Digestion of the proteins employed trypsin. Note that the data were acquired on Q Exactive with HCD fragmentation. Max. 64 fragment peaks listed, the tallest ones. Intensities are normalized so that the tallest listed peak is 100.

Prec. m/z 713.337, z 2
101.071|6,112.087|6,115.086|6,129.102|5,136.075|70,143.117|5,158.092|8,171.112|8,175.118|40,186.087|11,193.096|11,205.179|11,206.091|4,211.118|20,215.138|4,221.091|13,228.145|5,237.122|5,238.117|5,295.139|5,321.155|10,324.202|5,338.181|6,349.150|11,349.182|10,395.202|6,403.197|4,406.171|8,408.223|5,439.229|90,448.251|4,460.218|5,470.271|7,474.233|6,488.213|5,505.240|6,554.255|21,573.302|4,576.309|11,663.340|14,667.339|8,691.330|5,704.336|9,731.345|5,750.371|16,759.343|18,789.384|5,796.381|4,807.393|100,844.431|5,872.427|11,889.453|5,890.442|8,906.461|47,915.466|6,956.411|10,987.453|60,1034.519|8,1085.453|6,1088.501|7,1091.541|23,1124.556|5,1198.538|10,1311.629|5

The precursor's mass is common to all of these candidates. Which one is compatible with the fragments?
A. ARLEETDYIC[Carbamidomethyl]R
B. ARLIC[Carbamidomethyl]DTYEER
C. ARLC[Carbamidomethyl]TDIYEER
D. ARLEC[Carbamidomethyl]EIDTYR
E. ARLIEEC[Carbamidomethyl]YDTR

Candidate D. b and y ions that find a matching peak: 7 for A, 4 for B, 4 for C, 15 for D and 6 for E.

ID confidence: 90%
Peak identities: 112.087 -> imm(R-NH3) | 136.075 -> imm(Y) | 158.092 -> y1-NH3 | 175.118 -> y1 | 211.118 -> b2-NH3 | 228.145 -> b2 | 321.155 -> y2-NH3 | 324.202 -> b3-NH3 | 338.181 -> y2 | 439.229 -> y3 | 470.271 -> b4 | 554.255 -> y4 | 667.339 -> y5 | 704.336 -> parent-H2O^2 | 731.345 -> a6 | 759.343 -> b6 | 796.381 -> y6 | 844.431 -> a7 | 872.427 -> b7 | 956.411 -> y7 | 987.453 -> b8 | 1085.453 -> y8 | 1088.501 -> b9 | 1198.538 -> y9